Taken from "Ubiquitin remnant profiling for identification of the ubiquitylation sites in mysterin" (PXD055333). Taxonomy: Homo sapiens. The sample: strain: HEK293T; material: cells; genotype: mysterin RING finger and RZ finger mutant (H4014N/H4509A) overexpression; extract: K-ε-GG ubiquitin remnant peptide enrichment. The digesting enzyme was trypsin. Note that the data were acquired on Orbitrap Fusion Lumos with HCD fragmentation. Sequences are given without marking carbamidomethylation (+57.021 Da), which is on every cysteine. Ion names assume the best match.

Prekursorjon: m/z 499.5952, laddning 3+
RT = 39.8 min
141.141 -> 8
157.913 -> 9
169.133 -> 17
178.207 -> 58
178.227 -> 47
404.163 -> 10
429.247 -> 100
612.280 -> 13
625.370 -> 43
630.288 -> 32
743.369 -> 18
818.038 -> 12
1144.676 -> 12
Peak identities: {"429.247": "y4+", "625.370": "y6+", "630.288": "b5+", "743.369": "b6+", "612.280": "b5-H2O+"}
Possible sequences:
#1 K(gg)GQDSIEPVPGQK - 90%
Modifications: a diglycine remnant of ubiquitin on K1
Precursor error: +0.5 ppm
Matched intensity: 54%
Backbone bonds with an ion: 4 of 12
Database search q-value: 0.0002
Protein match: Translation initiation factor eIF2B subunit gamma (EIF2B3, Q9NR50)
Location: 134-146
Species: Homo sapiens
Observed mass: 1495.764 Da
Order taken from the database: K1-S5, P8-V9, P10-K13